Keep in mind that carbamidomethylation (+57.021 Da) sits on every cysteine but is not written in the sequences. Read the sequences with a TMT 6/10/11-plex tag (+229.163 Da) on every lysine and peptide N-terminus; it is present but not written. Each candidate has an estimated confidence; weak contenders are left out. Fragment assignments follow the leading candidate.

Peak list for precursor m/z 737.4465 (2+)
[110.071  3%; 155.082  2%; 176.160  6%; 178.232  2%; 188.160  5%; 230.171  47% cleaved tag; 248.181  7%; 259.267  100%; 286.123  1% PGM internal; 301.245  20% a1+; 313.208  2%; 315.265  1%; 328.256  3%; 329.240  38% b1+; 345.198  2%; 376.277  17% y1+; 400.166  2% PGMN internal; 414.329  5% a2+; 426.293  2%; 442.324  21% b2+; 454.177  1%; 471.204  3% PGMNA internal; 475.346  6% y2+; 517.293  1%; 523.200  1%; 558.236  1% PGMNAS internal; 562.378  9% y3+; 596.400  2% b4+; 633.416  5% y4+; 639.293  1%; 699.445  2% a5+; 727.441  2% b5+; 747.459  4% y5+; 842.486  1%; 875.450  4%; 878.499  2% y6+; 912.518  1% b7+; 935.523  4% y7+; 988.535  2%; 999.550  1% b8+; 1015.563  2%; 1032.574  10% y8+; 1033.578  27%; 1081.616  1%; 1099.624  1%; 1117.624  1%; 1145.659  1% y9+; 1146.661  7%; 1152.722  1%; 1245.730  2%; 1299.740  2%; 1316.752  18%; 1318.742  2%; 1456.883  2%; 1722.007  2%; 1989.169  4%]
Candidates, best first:
1) VLPGMNASVK (99%)
Modified residues: only the fixed ones | Theoretical neutral mass: 1472.8791 Da | Precursor error: -0.4 ppm | Cleavages seen: 9 of 9 | Protein match: Putative efflux system component YhbJ (yhbJ, O31593) | Residues: 209-218 | Organism: Bacillus subtilis | Observed mass: 1472.878 Da | Order not shown by the fragments: none

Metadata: Organism: Bacillus subtilis PY79. Spores lysed in 8 M urea, reduced with TCEP, alkylated with chloroacetamide, digested with LysC and trypsin, C18 desalted, TMT10plex labelled, high-pH reversed-phase fractionated into 8 fractions; nano-UPLC C18 with Orbitrap Fusion Lumos HCD data-dependent acquisition. Recorded for this sample: strain: PY79; material: mature spores; extract: high pH reversed-phase peptide fraction; fraction: 7. Cleaved with trypsin.